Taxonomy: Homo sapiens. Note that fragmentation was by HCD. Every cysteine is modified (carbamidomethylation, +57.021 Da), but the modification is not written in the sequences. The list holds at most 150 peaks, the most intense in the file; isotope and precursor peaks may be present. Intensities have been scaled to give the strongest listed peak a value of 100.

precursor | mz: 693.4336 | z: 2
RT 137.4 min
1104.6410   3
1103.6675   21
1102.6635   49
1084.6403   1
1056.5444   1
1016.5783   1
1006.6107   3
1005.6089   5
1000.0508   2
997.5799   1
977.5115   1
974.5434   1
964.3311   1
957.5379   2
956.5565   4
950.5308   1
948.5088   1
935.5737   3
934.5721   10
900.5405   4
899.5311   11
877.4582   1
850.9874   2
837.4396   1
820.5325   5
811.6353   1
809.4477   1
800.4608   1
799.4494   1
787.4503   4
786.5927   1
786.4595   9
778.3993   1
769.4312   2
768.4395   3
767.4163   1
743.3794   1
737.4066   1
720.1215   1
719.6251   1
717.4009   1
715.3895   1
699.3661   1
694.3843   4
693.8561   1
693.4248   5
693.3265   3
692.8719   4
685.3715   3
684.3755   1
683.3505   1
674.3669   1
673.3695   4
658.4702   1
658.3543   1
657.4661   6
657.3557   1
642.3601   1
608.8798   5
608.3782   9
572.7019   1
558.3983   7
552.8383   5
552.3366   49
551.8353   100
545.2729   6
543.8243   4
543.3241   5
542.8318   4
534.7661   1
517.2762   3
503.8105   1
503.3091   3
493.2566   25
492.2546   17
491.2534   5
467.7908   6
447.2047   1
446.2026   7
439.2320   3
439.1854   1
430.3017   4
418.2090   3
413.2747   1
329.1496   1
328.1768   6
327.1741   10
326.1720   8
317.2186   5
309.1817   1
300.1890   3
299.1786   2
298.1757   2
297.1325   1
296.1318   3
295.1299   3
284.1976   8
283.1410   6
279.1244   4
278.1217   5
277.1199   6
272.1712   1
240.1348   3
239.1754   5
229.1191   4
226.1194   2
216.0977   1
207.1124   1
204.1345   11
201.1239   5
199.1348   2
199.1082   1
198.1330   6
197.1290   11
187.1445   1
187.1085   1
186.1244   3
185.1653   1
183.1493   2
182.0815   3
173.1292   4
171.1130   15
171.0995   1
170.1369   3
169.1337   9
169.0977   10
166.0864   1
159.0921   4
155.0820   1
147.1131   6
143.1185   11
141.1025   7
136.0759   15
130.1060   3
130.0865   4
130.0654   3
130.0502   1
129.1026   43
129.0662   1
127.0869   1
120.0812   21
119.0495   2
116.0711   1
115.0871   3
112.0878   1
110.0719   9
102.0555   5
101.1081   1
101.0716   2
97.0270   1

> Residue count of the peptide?
Its length is 13 residues.

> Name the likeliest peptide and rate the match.
GLIPANYVKILGK (confidence 99%)

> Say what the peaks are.
| m/z | ion |
|---|---|
| 147.11 | y1 |
| 204.13 | y2 |
| 317.22 | y3 |
| 430.30 | y4 |
| 558.40 | y5 |
| 657.47 | y6 |
| 820.53 | y7 |
| 934.57 | y8 |
| 467.79 | y8(2+) |
| 1005.61 | y9 |
| 503.31 | y9(2+) |
| 1102.66 | y10 |
| 551.84 | y10(2+) |
| 608.38 | y11(2+) |
| 171.11 | b2 |
| 284.20 | b3 |
| 956.56 | b9 |
| 129.10 | y1-H2O |
| 130.09 | y1-NH3 |
| 186.12 | y2-H2O |
| 187.11 | y2-NH3 |
| 300.19 | y3-NH3 |
| 413.27 | y4-NH3 |
| 543.32 | y10-NH3(2+) |
| 143.12 | a2 |
| 141.10 | PA-CO internal |
| 169.10 | PA internal |
| 283.14 | PAN internal |
| 446.20 | PANY internal |
| 545.27 | PANYV internal |
| 673.37 | PANYVK internal |
| 101.11 | K immonium |
| 136.08 | Y immonium |
| 447.20 | PANY internal+i |
| 503.81 | y9(2+)+i |
| 543.82 | y10-NH3(2+)+i |
| 552.34 | y10(2+)+i |
| 552.84 | y10(2+)+2i |
| 608.88 | y11(2+)+i |
| 658.47 | y6+i |
| 674.37 | PANYVK internal+i |
| 935.57 | y8+i |
| 1006.61 | y9+i |
| 1103.67 | y10+i |

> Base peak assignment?
m/z 551.8353 is due to y10(2+), that is, the last 10 residues (PANYVKILGK), charge 2+.